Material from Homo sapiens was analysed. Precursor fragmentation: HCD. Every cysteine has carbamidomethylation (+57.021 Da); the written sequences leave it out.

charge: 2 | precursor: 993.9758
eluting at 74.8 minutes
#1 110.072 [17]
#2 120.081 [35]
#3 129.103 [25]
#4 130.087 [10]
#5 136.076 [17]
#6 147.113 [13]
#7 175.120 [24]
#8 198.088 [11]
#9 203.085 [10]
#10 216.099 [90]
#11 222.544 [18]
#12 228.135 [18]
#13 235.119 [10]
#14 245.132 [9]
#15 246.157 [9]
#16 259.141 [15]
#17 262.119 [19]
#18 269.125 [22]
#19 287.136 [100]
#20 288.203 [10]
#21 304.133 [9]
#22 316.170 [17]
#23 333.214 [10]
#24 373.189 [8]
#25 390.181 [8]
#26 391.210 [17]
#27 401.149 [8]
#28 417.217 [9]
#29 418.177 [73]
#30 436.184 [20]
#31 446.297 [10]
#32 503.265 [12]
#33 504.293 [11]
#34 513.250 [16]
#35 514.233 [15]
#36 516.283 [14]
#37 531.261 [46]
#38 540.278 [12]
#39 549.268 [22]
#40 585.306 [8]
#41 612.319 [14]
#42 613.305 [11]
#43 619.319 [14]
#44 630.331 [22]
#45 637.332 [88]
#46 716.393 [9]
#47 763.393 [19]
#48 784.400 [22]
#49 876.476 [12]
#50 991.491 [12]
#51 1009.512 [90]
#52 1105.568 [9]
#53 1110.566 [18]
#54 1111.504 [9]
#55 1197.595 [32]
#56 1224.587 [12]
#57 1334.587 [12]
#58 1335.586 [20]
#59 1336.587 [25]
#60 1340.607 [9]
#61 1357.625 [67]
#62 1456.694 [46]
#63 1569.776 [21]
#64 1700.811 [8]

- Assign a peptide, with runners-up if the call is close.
  NTAMLVCSTPQFPHGVID (firm)

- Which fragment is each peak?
  110.072 imm(H), 120.081 imm(F), 198.088 b2-H2O, 203.085 int AM, 216.099 b2, 235.119 int PH, 245.132 int ML, 259.141 a3, 269.125 b3-H2O, 287.136 b3, 304.133 int TAM, 316.170 int AML, 373.189 int LVC, 390.181 a4, 391.210 int PHGV, 401.149 b4-NH3, 417.217 int TAML, 418.177 b4, 503.265 a5, 504.293 int PHGVI, 513.250 b5-H2O, 514.233 b5-NH3, 531.261 b5, 540.278 y5, 612.319 b6-H2O, 613.305 b6-NH3, 619.319 y6-H2O, 630.331 b6, 637.332 y6, 784.400 y7, 1009.512 y9, 1110.566 y10, 1197.595 y11, 1340.607 y12-NH3, 1357.625 y12, 1456.694 y13, 1569.776 y14, 1700.811 y15